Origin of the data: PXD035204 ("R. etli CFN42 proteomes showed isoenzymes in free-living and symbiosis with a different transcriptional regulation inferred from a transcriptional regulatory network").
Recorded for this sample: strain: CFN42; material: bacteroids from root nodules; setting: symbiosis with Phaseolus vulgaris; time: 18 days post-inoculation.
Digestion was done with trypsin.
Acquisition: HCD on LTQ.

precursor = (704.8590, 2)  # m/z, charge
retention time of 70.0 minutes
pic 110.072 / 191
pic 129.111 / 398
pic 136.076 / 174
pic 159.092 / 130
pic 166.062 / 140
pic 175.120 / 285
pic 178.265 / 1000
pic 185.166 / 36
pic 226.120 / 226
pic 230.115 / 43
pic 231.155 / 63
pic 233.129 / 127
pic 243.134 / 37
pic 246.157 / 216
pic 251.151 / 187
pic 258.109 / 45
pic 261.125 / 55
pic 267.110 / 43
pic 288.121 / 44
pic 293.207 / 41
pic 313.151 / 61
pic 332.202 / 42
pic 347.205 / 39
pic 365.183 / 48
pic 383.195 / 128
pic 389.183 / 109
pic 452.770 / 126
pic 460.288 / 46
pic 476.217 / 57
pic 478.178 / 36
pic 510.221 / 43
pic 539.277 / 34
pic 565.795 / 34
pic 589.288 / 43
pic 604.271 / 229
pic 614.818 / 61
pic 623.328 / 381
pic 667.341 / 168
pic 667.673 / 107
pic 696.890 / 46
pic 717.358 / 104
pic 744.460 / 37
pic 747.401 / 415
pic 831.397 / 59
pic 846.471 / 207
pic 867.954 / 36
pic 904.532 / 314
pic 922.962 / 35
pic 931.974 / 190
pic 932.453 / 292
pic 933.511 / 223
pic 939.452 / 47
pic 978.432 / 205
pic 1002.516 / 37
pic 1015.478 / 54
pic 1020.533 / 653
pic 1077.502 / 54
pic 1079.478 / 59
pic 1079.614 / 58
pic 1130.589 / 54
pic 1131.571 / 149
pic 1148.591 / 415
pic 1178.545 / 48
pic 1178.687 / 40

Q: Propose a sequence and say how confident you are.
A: YPQSSVGTEIATR - 0.99

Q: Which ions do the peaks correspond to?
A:
  136.076 immonium Y
  175.120 y1
  233.129 a2
  261.125 b2
  288.121 int. GTE
  313.151 int. PQS
  347.205 y3
  389.183 b3
  460.288 y4
  476.217 b4
  565.795 y11-H2O++
  614.818 y12-NH3++
  623.328 y12++
  747.401 y7
  846.471 y8
  933.511 y9
  1002.516 y10-H2O
  1020.533 y10
  1130.589 y11-H2O
  1131.571 y11-NH3
  1148.591 y11